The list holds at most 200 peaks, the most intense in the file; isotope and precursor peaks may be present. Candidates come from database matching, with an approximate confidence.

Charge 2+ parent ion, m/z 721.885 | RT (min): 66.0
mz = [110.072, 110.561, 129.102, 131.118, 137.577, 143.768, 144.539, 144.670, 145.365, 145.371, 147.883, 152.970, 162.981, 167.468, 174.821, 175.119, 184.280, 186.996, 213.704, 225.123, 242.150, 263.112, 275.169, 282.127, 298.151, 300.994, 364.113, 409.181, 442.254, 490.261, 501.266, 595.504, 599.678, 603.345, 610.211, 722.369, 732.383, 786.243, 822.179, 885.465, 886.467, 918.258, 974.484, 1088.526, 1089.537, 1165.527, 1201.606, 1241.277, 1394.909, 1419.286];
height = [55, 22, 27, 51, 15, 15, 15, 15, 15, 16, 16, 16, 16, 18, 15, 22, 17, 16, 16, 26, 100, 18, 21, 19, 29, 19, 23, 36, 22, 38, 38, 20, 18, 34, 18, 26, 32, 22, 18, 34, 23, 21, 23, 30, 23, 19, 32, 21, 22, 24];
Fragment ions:
| m/z | ion |
|---|---|
| 175.119 | y1 |
| 225.123 | b2-NH3 |
| 242.150 | b2 |
| 490.261 | y4 |
| 603.345 | y5 |
| 732.383 | y6 |
| 974.484 | y8 |
| 1088.526 | y9 |
| 1089.537 | y9 M+1 |
| 1201.606 | y10 |
Best candidate: LQINNQEIDVTR (99%)
Explained intensity: 29%
From protein: Inter-alpha-trypsin inhibitor heavy chain 3b, tandem duplicate 2 (itih3b.2, A0A671YDN4)
Taxon: Sparus aurata
Precursor neutral mass: 1441.755 Da
Residues whose order the peaks leave open: L1-Q2, N5-Q6, D9-T11

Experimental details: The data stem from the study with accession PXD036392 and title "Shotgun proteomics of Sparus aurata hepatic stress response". Material from Sparus aurata was analysed. Conditions of this sample: material: liver; trial: overcrowding; time: 54 days. Proteins were proteolysed with trypsin. For these measurements the instrument was Q Exactive.